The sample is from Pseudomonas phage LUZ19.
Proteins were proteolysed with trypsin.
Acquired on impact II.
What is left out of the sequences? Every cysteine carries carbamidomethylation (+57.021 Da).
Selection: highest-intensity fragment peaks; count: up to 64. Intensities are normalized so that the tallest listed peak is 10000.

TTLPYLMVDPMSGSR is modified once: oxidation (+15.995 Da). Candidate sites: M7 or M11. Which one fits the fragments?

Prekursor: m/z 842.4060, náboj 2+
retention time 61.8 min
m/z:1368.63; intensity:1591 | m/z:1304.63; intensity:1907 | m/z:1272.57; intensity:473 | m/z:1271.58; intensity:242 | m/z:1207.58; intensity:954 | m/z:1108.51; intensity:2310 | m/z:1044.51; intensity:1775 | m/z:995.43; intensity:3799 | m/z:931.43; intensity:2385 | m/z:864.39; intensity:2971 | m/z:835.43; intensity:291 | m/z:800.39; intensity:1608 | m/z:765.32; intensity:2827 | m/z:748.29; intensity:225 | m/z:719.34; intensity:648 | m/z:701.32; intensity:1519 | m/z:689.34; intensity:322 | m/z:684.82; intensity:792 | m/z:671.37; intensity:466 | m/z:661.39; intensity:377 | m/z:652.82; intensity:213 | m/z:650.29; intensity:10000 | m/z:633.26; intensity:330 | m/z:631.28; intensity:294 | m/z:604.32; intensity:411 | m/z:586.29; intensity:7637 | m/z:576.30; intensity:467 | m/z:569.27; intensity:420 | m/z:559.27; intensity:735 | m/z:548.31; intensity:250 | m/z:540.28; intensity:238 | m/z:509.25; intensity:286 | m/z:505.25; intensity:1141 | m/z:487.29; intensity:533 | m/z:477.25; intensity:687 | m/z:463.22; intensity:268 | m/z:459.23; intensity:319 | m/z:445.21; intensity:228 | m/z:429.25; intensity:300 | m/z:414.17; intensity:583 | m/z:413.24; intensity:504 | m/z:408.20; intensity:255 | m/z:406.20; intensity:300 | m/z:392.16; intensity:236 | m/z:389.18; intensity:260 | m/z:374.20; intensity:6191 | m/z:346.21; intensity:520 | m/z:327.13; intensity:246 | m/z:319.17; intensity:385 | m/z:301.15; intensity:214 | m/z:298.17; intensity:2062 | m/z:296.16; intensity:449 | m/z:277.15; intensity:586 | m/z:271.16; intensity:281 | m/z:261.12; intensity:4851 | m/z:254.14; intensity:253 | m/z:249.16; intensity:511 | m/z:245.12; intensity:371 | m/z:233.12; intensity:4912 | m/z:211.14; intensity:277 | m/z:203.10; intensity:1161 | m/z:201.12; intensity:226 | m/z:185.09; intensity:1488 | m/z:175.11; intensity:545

The modification is placed on M11, which gives TTLPYLMVDPM[Oxidation]SGSR. M11 accounts for y(6) at 650.29, y(7) at 765.32 and y(8) at 864.39, which M7 cannot do.

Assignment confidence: 98%
Interpreted peaks: 319.17 is y(3) | 406.20 is y(4) | 650.29 is y(6) | 765.32 is y(7) | 864.39 is y(8) | 995.43 is y(9) | 1108.51 is y(10) | 1271.58 is y(11) | 1368.63 is y(12) | 684.82 is y(12)(2+) | 203.10 is b(2) | 413.24 is b(4) | 576.30 is b(5) | 245.12 is y(2)-NH3 | 389.18 is y(4)-NH3 | 586.29 is y(6)-CH4SO | 633.26 is y(6)-NH3 | 701.32 is y(7)-CH4SO | 748.29 is y(7)-NH3 | 800.39 is y(8)-CH4SO | 931.43 is y(9)-CH4SO | 1044.51 is y(10)-CH4SO | 1207.58 is y(11)-CH4SO | 1304.63 is y(12)-CH4SO | 652.82 is y(12)-CH4SO(2+) | 298.17 is b(3)-H2O | 671.37 is b(6)-H2O | 175.11 is a(2) | 548.31 is a(5) | 374.20 is internal LPY | 408.20 is internal YLM | 487.29 is internal LPYL | 505.25 is internal PYLM | 604.32 is internal PYLMV | 719.34 is internal PYLMVD